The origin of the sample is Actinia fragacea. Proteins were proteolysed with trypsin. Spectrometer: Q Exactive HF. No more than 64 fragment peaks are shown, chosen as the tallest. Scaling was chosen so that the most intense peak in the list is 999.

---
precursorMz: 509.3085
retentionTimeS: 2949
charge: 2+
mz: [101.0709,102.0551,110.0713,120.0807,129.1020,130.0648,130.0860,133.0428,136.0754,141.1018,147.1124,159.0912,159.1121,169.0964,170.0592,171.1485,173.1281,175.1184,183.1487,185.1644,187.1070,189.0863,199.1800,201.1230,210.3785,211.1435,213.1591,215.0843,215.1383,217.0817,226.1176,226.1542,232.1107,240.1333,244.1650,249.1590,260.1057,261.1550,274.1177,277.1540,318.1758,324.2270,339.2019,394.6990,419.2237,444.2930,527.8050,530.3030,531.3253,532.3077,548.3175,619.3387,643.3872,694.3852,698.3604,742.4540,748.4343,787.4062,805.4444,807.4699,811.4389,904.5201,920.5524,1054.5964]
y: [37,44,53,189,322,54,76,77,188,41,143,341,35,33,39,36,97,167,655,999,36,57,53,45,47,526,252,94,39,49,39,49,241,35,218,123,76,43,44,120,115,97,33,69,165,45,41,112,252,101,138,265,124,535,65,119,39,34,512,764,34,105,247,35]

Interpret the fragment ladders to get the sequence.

Precursor m/z = 509.3085, charge = 2+, neutral mass = 1016.602 Da.

y ladder, read from the C-terminal end, beginning with water plus a proton (19.018):
y1 175.1184: +156.1006 = R
y ion 444.2930: +269.1746 = a gap consistent with L/I + R
y ion 531.3253: +87.0323 = S
y ion 694.3852: +163.0599 = Y
y ion 807.4699: +113.0847 = L/I
y ion 920.5524: +113.0825 = L/I
Subtracting the last y ion from MH+: 97.06 = P

From the N-terminus, the b series, with one proton (1.007) as its origin:
b2 211.1435: +210.1362 = a gap consistent with L/I + P
b3 324.2270: +113.0835 = L/I

Result: PLLYS[269.1746]R, incomplete where a mass is shown. Each L may be isoleucine.

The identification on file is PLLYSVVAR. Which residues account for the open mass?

269.1746: VVA, 269.174 by calculation
Total: 1016.602 Da calculated, 1016.602 Da from the precursor.

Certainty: firm, 99%
Peaks accounted for: imm. Y (136.0754); y1 (175.1184); a2 (183.1487); b2 (211.1435); b3 (324.2270); y4 (444.2930); y5 (531.3253); y6 (694.3852); y7 (807.4699); y8 (920.5524)
Likely co-fragmented peptide: LVWSLTGNK [z=2] - y1 (147.1124); b2 (213.1591); y2 (261.1550); y3 (318.1758); y4 (419.2237); y5 (532.3077); y6 (619.3387)